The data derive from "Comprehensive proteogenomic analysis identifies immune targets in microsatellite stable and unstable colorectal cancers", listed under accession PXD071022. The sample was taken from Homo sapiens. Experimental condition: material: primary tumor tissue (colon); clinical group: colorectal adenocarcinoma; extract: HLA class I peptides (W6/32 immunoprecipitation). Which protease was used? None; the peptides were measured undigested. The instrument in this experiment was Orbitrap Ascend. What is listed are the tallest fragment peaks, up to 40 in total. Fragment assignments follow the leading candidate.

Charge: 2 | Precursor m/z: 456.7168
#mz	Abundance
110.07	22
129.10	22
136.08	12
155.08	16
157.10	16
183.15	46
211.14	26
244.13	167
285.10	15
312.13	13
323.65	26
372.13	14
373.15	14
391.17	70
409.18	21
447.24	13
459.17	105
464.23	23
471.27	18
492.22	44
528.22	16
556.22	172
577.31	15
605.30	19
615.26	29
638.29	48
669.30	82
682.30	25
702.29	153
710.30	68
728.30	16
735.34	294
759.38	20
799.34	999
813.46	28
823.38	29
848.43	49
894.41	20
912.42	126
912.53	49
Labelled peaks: 110.07 -> immonium H, 155.08 -> internal-PG, 183.15 -> a2+, 211.14 -> b2+, 244.13 -> y3+, 285.10 -> internal-HM(ox), 312.13 -> internal-SSH, 372.13 -> internal-SHM(ox), 373.15 -> y4-H2O+, 391.17 -> y4+, 409.18 -> internal-PSSH, 459.17 -> internal-SSHM(ox), 464.23 -> y5-CH4SO+, 528.22 -> y5+, 556.22 -> internal-PSSHM(ox), 605.30 -> b6-CH4SO+, 615.26 -> y6+, 638.29 -> y7-CH4SO+, 669.30 -> b6+, 702.29 -> y7+, 735.34 -> y8-CH4SO+, 759.38 -> b8-CH4SO+, 799.34 -> y8+, 823.38 -> b8+, 912.42 -> prec+
Best match: LPSSHM(ox)PGA
How sure: 0.99
Formula: C38H61N11O13S
Calculated monoisotopic mass: 911.4171 Da
Bond coverage: 7 of 8
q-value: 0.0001
Organism: Homo sapiens
Residues the ladder does not order: P7-G8